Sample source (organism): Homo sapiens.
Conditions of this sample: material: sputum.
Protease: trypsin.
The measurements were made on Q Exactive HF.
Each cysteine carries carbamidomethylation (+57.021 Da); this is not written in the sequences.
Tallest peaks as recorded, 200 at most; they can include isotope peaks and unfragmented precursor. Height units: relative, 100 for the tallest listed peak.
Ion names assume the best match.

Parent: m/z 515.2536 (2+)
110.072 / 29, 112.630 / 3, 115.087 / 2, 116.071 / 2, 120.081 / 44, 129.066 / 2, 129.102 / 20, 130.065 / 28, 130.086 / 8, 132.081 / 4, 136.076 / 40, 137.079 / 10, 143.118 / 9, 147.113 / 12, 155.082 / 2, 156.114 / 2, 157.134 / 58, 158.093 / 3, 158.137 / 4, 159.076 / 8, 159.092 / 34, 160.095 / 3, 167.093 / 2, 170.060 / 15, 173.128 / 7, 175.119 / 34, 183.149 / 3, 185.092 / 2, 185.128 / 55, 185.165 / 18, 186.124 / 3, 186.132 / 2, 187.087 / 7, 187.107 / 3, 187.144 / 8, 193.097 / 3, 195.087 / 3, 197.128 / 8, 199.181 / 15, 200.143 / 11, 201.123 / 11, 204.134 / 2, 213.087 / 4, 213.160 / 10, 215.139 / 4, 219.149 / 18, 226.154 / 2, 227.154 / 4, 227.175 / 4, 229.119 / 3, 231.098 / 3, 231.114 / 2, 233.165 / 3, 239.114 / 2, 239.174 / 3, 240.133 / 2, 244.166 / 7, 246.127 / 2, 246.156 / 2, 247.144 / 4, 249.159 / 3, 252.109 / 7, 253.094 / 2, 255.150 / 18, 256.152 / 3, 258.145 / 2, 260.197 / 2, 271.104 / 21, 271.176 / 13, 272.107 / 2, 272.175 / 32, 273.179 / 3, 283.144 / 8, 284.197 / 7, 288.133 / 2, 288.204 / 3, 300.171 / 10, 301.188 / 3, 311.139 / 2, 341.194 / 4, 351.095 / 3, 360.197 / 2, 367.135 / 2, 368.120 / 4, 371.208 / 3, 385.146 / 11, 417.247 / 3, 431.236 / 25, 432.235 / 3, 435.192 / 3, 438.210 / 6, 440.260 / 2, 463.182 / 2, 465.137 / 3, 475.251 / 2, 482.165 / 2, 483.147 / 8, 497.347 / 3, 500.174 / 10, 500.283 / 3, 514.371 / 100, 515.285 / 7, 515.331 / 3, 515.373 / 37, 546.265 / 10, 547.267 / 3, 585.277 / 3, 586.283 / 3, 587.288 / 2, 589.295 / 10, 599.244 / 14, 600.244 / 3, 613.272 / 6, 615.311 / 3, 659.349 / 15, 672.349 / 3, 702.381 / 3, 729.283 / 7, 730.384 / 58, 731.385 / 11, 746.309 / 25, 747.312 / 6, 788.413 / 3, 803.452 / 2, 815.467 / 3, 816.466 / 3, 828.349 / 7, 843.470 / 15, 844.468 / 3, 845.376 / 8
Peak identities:
271.104  y2
385.146  y3
500.174  y4
599.244  y5
746.309  y6
845.376  y7
185.128  b2
284.197  b3
253.094  y2-H2O
367.135  y3-H2O
368.120  y3-NH3
482.165  y4-H2O
483.147  y4-NH3
729.283  y6-NH3
828.349  y7-NH3
157.134  a2
110.072  imm. H
120.081  imm. F
158.137  a2 13C
186.132  b2 13C
272.107  y2 13C
600.244  y5 13C
747.312  y6 13C
Peptide: ALVFVDNHD (99%)
Modified residues: none
Chemical formula: C46H68N12O15
Calculated mass: 1028.4927 Da
Bonds covered: 6 of 8
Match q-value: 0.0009
Observed mass: 1028.493 Da
Order not shown by the fragments: A1-L2, H8-D9